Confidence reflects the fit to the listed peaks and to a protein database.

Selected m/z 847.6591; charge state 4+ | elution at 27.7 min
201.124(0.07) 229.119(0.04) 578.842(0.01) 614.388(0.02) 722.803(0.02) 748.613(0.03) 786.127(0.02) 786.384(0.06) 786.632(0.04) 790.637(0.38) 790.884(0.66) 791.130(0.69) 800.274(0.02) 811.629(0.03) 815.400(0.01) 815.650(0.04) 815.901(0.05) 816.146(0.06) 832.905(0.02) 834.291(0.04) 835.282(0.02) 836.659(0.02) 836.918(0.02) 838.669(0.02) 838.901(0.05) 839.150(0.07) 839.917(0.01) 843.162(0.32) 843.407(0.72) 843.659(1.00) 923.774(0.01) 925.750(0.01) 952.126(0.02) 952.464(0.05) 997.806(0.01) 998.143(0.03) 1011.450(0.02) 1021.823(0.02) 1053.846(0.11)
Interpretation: EVPAHSTEVGRDHNEEEGEETGLRDEKPIK
Assignment confidence: 60%
Lower-ranked matches: something else, probability 40%
Precursor neutral mass: 3386.607 Da
Annotated peaks:
201.12,a2
229.12,b2
578.84,y10(2+)
614.39,y5
790.64,y28(4+)
790.88,y28(4+) iso1
791.13,y28(4+) iso2
815.40,y29(4+)
815.65,y29(4+) iso1
815.90,y29(4+) iso2
816.15,y29(4+) iso3
843.16,parent-H2O(4+)
843.41,parent-NH3(4+)
843.66,parent-NH3(4+) iso1
952.13,y25(3+)
952.46,y25(3+) iso1
997.81,y26(3+)
998.14,y26(3+) iso1
1053.85,y28(3+)

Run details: The origin of the sample is Homo sapiens. The digesting enzyme was trypsin. For these spectra the fragmentation method was HCD.